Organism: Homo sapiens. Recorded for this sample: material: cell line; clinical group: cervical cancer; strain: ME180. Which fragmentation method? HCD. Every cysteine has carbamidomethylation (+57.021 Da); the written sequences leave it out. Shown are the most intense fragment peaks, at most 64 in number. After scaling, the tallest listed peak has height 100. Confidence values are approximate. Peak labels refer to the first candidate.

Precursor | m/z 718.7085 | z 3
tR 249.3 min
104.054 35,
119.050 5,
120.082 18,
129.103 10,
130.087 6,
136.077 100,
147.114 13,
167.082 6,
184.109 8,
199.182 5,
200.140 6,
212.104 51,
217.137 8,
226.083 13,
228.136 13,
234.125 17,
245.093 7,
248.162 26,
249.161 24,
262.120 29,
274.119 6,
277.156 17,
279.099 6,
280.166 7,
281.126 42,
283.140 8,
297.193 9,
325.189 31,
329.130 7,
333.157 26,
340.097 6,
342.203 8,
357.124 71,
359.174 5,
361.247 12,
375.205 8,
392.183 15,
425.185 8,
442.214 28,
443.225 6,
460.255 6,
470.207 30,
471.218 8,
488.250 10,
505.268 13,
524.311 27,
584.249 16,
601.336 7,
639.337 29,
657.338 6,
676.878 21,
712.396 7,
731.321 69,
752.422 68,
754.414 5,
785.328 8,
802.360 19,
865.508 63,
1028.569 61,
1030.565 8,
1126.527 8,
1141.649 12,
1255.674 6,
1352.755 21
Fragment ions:
147.114 y1 +K
248.162 y2 +T
361.247 y3 +L
524.311 y4 +Y
639.337 y5 +D
752.422 y6 +L
865.508 y7 +I
1028.569 y8 +Y
1141.649 y9 +I
1352.755 y11 +PN
676.878 y11(2+)
712.396 y12(2+) +A
226.083 b2 +[-17.0265]-QN
357.124 b3 +M
470.207 b4 +I
584.249 b5 +N
731.321 b6 +F
802.360 b7 +A
1126.527 b10 +PNI
129.103 y1-H2O
130.087 y1-NH3
340.097 b3-NH3
785.328 b7-NH3
329.130 a3
442.214 a4
184.109 internal PN-CO
200.140 internal IN-CO
212.104 internal PN
228.136 internal IN
234.125 internal NF-CO
249.161 internal IY-CO
262.120 internal NF
277.156 internal IY
279.099 internal DY
283.140 internal APN
325.189 internal PNI
333.157 internal NFA
342.203 internal ILD
359.174 internal NMI
375.205 internal INF
392.183 internal LDY
488.250 internal PNIY
505.268 internal YILD
601.336 internal PNIYI
104.054 imm M
120.082 imm F
136.077 imm Y
Potential peptides:
1) [-17.0265]-QNMINFAPNIYILDYLTK: very strong
Modified residues: cyclisation to pyroglutamate on the N-terminus; Chemical formula: C101H152N22O28S; Calculated mass: 2153.0867 Da; Error: +7.9 ppm; Explained intensity: 88%; Bond coverage: 15 of 17; Protein: CD109 antigen (CD109, Q6YHK3); Taxon: Homo sapiens; Neutral mass: 2153.104 Da